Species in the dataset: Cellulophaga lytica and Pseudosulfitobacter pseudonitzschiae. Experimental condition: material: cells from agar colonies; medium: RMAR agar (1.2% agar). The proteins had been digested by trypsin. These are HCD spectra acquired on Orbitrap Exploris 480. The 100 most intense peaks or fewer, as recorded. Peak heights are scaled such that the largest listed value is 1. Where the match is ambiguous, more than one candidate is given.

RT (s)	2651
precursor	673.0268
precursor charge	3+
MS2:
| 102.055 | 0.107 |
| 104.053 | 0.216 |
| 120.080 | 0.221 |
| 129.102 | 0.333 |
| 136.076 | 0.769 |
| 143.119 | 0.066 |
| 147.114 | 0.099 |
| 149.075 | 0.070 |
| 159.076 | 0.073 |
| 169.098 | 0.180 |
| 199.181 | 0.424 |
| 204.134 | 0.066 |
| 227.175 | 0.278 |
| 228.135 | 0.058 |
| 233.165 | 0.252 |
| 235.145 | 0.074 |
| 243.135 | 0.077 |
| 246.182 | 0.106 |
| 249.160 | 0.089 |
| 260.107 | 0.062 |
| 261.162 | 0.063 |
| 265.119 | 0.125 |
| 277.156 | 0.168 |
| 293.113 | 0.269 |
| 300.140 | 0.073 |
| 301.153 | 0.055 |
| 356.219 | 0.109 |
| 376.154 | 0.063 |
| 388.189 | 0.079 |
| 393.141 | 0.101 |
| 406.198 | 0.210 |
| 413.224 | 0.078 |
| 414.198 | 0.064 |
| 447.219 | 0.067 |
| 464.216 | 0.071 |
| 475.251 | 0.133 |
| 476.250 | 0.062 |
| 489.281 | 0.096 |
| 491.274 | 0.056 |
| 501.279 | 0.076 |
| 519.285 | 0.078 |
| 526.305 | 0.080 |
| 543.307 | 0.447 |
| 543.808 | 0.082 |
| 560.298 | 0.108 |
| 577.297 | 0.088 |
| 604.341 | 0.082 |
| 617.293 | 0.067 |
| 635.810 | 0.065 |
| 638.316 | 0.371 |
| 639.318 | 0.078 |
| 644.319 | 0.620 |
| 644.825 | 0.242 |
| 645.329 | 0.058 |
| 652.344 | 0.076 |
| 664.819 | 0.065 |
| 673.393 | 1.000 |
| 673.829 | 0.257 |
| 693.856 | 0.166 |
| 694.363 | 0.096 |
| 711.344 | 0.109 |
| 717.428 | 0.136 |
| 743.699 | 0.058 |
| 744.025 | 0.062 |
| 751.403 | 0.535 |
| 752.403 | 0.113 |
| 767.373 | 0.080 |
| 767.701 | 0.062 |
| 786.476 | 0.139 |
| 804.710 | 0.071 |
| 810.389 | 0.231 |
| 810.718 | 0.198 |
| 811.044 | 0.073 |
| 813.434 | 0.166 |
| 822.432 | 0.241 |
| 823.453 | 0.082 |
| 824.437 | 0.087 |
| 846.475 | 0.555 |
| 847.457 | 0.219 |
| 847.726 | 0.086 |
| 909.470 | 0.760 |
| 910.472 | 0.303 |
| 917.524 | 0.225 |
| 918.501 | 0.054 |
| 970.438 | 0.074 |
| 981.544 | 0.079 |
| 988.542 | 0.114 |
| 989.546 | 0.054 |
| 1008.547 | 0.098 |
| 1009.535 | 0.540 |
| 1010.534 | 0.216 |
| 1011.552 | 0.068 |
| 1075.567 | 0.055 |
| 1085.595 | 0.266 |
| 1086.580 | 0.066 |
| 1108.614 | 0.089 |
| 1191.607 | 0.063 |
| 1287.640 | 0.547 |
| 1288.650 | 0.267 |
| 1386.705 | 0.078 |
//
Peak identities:
ion	m/z
E immonium	102.055
F immonium	120.080
y1-H2O	129.102
Y immonium	136.076
y1	147.114
y2	246.182
internal-LEY-H2O	388.189
internal-YND	393.141
internal-LEY	406.198
y4	475.251
y4+i	476.250
y10-H2O(2+)	577.297
b6	604.341
y5	638.316
y5+i	639.318
b7	717.428
y6	751.403
y6+i	752.403
y7	822.432
b8	846.475
y8	909.470
y8+i	910.472
a9	981.544
y9	1008.547
b9	1009.535
b9+i	1010.534
b10	1108.614
Plausible peptides:
- KLGFTGLEYVSALYNDVK (near certain, 99%)
Modified residues: none
Chemical formula: C94H145N21O28
Precursor error: +0.9 ppm
Intensity explained: 38%
Source protein: Xylose isomerase domain-containing protein TIM barrel (Celly_1666, F0RAT4)
Position in protein: 79-96
Observed mass: 2016.059 Da